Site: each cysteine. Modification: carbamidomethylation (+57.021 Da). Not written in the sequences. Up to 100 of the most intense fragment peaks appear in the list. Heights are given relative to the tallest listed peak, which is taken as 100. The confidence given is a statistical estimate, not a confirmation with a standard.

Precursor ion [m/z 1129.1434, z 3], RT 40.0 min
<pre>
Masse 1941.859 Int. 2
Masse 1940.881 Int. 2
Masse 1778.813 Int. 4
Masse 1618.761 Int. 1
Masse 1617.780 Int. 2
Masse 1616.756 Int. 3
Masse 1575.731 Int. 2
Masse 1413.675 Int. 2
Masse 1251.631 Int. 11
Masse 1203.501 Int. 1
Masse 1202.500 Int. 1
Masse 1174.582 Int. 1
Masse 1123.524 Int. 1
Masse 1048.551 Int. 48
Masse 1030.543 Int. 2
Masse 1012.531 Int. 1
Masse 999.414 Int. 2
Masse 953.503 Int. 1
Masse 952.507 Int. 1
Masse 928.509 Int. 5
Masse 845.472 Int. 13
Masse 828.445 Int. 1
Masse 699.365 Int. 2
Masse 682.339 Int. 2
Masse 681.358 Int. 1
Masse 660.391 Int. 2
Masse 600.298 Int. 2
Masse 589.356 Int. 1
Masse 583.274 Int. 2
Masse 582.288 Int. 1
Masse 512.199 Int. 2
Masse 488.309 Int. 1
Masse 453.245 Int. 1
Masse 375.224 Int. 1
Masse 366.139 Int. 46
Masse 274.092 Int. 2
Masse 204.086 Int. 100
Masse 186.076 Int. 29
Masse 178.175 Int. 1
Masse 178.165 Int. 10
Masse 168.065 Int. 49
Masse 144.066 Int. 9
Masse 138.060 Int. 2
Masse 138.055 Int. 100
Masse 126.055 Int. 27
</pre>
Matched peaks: 375.22 (y3+ +EVK); 488.31 (y4+ +I); 589.36 (y5+ +T); 660.39 (y6+ +A); 600.30 (b6+); 699.37 (b7+ +V); 453.25 (b5-H2O+); 582.29 (b6-H2O+); 583.27 (b6-NH3+); 681.36 (b7-H2O+); 682.34 (b7-NH3+); 138.06 (oxonium HexNAc fragment); 144.07 (oxonium HexNAc fragment); 168.07 (oxonium HexNAc-2H2O); 186.08 (oxonium HexNAc-H2O); 204.09 (oxonium HexNAc); 366.14 (oxonium HexHexNAc); 512.20 (oxonium HexHexNAcFuc); 845.47 (Y0+); 1048.55 (Y1+); 1251.63 (Y2+); 1413.68 (Y3+); 1575.73 (Y4+)
Rank 1: AN(HexNAc7Hex6Fuc1)ATIEVK
Chance of being right: 0.90
Modified residues: an N-glycan of composition HexNAc7Hex6Fuc1 on N2
Chemical formula: C134H225N17O82
Precursor error: +3.7 ppm
Intensity explained: 85%

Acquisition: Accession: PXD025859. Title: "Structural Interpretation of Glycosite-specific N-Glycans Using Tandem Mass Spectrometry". Experimental condition: organism: Mus musculus; material: brain; treatment: untreated; extract: C18 desalting, MAX then HILIC glycopeptide enrichment. Digestion protease: trypsin. Fragmentation was carried out by HCD, with Orbitrap Fusion Lumos as the instrument.